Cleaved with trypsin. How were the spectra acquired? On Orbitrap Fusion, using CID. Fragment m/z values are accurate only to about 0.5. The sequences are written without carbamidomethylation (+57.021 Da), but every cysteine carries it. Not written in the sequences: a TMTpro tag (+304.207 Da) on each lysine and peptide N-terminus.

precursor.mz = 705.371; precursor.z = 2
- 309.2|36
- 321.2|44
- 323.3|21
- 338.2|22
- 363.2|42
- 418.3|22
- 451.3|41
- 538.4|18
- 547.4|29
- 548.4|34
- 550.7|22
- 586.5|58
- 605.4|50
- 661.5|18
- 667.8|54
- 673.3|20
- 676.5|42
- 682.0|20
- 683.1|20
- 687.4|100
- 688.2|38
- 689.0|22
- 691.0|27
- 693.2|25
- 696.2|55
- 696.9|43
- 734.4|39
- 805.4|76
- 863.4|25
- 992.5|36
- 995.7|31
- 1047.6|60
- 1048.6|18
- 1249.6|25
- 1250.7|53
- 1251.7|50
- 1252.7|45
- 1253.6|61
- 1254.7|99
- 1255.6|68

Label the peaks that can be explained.
- b4, 805.4
- b6, 1047.6
- prec-H2O 2+, 696.2
- y5, 605.4
- b3, 676.5
- y3, 363.2
- y6, 734.4
- y8, 992.5
- b2, 547.4
- y7, 863.4
- b1, 418.3
- b6 isotope, 1048.6

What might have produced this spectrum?
#1 LEEELEGMR (prob. 0.99)

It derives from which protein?
Desmoplakin (DSP, P15924), residues 1594 to 1602.

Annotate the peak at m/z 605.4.
It is y5 at m/z 605.4: the last 5 residues (LEGMR), charge 1+.